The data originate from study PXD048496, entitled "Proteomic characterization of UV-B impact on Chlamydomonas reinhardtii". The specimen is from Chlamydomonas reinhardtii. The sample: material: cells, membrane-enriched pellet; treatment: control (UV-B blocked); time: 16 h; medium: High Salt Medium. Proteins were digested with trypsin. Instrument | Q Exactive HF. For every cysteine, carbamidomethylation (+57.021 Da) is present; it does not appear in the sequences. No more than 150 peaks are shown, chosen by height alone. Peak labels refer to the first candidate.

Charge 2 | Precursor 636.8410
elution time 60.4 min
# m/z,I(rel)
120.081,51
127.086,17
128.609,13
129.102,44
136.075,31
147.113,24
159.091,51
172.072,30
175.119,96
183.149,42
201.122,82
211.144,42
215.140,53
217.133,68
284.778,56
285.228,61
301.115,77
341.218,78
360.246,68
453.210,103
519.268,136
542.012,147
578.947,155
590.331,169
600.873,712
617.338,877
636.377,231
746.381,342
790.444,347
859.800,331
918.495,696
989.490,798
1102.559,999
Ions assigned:
120.08,F immonium
159.09,W immonium
175.12,y1
341.22,b4
617.34,y5
746.38,y6
989.49,y8
1102.56,y9
Best candidate: AVLGWEPTPFR
How sure: almost certain
Molecular formula: C61H89N15O15; Precursor mass error: +0.9 ppm; Explained intensity: 47%; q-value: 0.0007; Neutral mass: 1271.667 Da